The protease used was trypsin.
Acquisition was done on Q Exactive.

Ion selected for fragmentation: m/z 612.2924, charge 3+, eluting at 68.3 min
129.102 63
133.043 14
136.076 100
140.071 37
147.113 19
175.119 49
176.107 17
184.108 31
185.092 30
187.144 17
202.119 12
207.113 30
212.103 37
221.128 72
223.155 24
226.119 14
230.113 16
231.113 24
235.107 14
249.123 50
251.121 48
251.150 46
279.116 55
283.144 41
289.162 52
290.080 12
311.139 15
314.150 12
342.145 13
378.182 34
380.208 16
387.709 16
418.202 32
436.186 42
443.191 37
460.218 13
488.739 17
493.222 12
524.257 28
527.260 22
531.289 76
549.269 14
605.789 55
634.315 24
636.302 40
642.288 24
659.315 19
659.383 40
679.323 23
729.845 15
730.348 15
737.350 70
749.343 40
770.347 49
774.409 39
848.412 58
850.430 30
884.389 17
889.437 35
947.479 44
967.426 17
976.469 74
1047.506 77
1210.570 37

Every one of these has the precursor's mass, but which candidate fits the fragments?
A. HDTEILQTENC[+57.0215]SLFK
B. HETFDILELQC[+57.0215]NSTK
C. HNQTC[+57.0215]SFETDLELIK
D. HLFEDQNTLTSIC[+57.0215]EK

D, HLFEDQNTLTSIC[+57.0215]EK. Match counts for b and y ions: 1 for A, 1 for B, 2 for C and 12 for D.

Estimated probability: 99%
Peak identities:
* 129.102 = y1-H2O
* 133.043 = immonium C(cam)
* 147.113 = y1
* 223.155 = a2
* 251.150 = b2
* 380.208 = b3-H2O
* 436.186 = y3
* 493.222 = b8^2+
* 524.257 = y9-H2O^2+
* 527.260 = b4
* 549.269 = y4
* 636.302 = y5
* 642.288 = b5
* 737.350 = y6
* 770.347 = b6
* 850.430 = y7
* 884.389 = b7
* 967.426 = b8-H2O
* 1047.506 = y9-H2O